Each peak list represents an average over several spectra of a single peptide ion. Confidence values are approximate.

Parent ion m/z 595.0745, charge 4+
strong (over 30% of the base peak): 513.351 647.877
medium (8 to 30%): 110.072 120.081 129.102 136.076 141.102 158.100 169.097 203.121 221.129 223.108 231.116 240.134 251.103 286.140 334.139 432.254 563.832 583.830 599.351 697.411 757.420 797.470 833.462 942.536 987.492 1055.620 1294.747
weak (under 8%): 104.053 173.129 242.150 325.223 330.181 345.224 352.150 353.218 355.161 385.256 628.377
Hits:
#1 DGISYTFSIVPAALGKEDPIRK (very strong)
PTMs: none | Molecular formula: C108H173N27O33 | Intensity explained: 74% | Cleavages seen: 11 of 21 | Order taken from the database: D1-I3, S4-F7, S8-I9, G15-K16, P19-K22
What each peak is: 513.351 (y4) | 628.377 (y5) | 757.420 (y6) | 942.536 (y8) | 1055.620 (y9) | 563.832 (y10^2) | 599.351 (y11^2) | 1294.747 (y12) | 647.877 (y12^2) | 432.254 (y12^3) | 697.411 (y13^2) | 797.470 (y15^2) | 286.140 (b3) | 129.102 (y1-H2O) | 355.161 (b4-H2O) | 141.102 (int(PA-CO)) | 169.097 (int(PA)) | 223.108 (int(SY-CO)) | 240.134 (int(PAA)) | 242.150 (int(ALG)) | 251.103 (int(SY)) | 334.139 (int(SYT-H2O)) | 352.150 (int(SYT)) | 353.218 (int(PAAL)) | 120.081 (immonium F) | 136.076 (immonium Y)

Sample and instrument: Species of origin: Escherichia coli. The method of fragmentation was HCD.